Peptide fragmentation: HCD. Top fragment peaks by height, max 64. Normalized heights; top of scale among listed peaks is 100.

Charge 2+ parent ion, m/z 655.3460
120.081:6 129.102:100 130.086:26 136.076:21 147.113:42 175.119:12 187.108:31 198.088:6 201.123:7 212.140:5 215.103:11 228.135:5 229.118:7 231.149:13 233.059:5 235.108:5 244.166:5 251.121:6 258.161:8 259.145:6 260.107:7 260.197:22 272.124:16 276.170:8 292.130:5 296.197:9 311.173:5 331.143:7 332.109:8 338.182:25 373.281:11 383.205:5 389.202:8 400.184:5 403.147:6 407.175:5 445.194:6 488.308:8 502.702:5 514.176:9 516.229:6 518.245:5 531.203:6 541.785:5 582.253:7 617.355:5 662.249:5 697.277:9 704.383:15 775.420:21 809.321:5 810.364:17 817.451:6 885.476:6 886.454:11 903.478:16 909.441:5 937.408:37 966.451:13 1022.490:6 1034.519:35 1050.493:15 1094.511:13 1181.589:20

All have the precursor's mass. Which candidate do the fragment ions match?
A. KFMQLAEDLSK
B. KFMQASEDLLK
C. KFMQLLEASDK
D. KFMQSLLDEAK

KFMQASEDLLK, choice B.

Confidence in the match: 99%
What each peak is:
mz,ion
147.113,y1
260.197,y2
373.281,y3
488.308,y4
617.355,y5
704.383,y6
775.420,y7
903.478,y8
1034.519,y9
1181.589,y10
276.170,b2
937.408,b8
1050.493,b9
129.102,y1-18
130.086,y1-17
885.476,y8-18
886.454,y8-17
258.161,b2-18
259.145,b2-17
389.202,b3-18
518.245,b4-17
201.123,int DL-28
229.118,int DL
260.107,int MQ
331.143,int MQA
332.109,int SED
403.147,int ASED
407.175,int FMQ
445.194,int SEDL
120.081,imm. F